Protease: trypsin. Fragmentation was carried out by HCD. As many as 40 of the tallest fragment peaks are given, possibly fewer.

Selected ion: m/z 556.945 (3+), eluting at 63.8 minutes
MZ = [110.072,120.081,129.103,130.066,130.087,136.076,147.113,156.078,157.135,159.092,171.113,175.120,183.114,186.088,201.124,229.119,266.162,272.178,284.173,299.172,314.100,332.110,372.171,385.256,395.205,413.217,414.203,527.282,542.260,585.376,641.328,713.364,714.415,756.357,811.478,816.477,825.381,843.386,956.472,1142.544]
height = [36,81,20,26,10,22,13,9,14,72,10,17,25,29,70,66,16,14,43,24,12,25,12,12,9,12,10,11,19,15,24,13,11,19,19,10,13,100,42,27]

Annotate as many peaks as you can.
[(110.072, "imm(H)"), (129.103, "y1-H2O+"), (130.087, "y1-NH3+"), (147.113, "y1+"), (159.092, "imm(W)"), (171.113, "int. LG"), (186.088, "int. GQ"), (201.124, "a2+"), (229.119, "b2+"), (266.162, "y2-H2O+"), (284.173, "y2+"), (299.172, "int. LGQ"), (372.171, "int. GQW"), (395.205, "y3-H2O+"), (413.217, "y3+"), (527.282, "b5+"), (542.260, "y4+"), (641.328, "y5+"), (713.364, "b6+"), (756.357, "y6+"), (825.381, "y7-H2O+"), (843.386, "y7+"), (956.472, "y8+"), (1142.544, "y9+")]

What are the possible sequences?
- LDLGQWLSDVEEHK (confidence 99%)

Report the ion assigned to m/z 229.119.
The ion b2+ gives the peak at m/z 229.119; it corresponds to the first 2 residues (LD), charge 1+.

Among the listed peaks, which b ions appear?
b2, b5 and b6.

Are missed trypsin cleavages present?
No.